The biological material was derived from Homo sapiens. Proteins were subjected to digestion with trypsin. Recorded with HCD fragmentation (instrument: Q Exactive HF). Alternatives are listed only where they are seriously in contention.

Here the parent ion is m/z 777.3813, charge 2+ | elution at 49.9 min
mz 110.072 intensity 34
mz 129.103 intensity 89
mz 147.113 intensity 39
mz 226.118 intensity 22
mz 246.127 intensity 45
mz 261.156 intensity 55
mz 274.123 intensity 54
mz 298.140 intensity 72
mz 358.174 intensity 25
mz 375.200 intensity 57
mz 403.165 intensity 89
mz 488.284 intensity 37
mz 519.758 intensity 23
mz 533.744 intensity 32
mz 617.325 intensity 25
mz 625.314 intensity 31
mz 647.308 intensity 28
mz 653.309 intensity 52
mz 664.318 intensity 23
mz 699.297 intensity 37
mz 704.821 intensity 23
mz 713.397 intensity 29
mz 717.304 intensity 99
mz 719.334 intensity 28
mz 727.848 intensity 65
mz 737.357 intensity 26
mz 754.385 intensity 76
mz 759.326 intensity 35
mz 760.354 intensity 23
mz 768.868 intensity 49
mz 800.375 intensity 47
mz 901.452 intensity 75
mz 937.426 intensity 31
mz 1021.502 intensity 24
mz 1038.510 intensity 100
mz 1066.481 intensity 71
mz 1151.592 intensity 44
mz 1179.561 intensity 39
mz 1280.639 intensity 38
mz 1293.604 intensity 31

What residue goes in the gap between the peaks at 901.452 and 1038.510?
That is a gap of 137.058, so it matches histidine (H) (residue mass 137.059).

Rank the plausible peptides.
VC(+71.04)EIHFHEINNK (fairly high)

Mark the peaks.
{"immonium H": 110.07, "y_1-18": 129.10, "y_1": 147.11, "a_2": 246.13, "y_2": 261.16, "b_2": 274.12, "y_3-17": 358.17, "y_3": 375.20, "b_3": 403.17, "y_4": 488.28, "y_8(2+)": 519.76, "b_8(2+)": 533.74, "y_5": 617.33, "a_5": 625.31, "b_10(2+)": 647.31, "b_5": 653.31, "y_11-17(2+)": 719.33, "y_11(2+)": 727.85, "y_6-17": 737.36, "y_6": 754.39, "precursor-17(2+)": 768.87, "b_6": 800.38, "y_7": 901.45, "b_7": 937.43, "y_8": 1038.51, "b_8": 1066.48, "y_9": 1151.59, "b_9": 1179.56, "y_10": 1280.64, "b_10": 1293.60}

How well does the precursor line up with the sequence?
Theory gives m/z 777.3801; the error is then +1.5 ppm.

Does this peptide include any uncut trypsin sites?
There are none.